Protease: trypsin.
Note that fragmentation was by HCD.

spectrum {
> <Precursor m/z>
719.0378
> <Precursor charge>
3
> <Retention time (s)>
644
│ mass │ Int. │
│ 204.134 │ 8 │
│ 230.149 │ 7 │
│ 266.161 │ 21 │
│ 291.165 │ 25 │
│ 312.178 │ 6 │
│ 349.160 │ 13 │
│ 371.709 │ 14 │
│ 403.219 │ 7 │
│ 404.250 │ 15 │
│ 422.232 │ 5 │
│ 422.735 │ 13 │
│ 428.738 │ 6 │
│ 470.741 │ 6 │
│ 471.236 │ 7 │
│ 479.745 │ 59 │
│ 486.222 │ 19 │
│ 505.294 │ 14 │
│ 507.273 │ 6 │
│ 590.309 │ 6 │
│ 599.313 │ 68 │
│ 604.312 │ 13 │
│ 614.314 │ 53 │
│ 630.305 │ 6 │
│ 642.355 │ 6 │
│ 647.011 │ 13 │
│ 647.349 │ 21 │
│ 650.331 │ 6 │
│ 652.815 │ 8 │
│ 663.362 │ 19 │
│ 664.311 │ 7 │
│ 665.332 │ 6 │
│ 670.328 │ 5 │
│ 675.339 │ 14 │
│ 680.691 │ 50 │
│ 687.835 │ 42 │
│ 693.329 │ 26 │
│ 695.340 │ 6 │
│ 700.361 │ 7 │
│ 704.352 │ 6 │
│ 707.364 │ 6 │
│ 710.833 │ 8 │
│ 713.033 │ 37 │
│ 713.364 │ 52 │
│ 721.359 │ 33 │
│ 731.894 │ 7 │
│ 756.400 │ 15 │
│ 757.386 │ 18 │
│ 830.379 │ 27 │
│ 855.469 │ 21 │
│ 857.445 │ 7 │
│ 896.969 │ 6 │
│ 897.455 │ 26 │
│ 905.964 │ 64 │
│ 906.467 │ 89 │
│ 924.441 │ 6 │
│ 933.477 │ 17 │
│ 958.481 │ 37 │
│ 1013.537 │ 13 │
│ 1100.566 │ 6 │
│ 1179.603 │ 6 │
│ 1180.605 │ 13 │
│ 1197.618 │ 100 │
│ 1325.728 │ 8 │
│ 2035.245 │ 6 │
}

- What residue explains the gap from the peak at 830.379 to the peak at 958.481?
  They sit 128.102 apart, and that matches lysine (K) (residue mass 128.095).

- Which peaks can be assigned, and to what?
  y2 +GK = 204.134; y3 +S = 291.165; y4 +I = 404.250; y5 +T = 505.294; y6 +H = 642.355; y7 +N = 756.400; y8 +V = 855.469; y10 +SA = 1013.537; y10^2 = 507.273; y11 +S = 1100.566; y12 +P = 1197.618; y12^2 = 599.313; y13 +K = 1325.728; y13^2 = 663.362; y14^2 +H = 731.894; y16^2 +NH = 857.445; y17^2 +P = 905.964; y17^3 = 604.312; y18^3 +K = 647.011; y19^3 +T = 680.691; b6 = 693.329; b7 +H = 830.379; b8 +K = 958.481; b8^2 = 479.745; b13^2 = 700.361; b14^2 +N = 757.386; y12-18 = 1179.603; y12-17 = 1180.605; y12-18^2 = 590.309; y17-18^2 = 896.969; y17-17^2 = 897.455; b8-18^2 = 470.741; b8-17^2 = 471.236; a6 = 665.332; prec-18^3 = 713.033; prec-17^3 = 713.364; int TK = 230.149; int HK = 266.161; int PNH = 349.160; int HHK = 403.219; int PNHH = 486.222; int PNHHK = 614.314; y18^3 isotope = 647.349; y17^2 isotope = 906.467

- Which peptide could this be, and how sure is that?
  DTKPNHHKPSSAVNHTISGK (99%)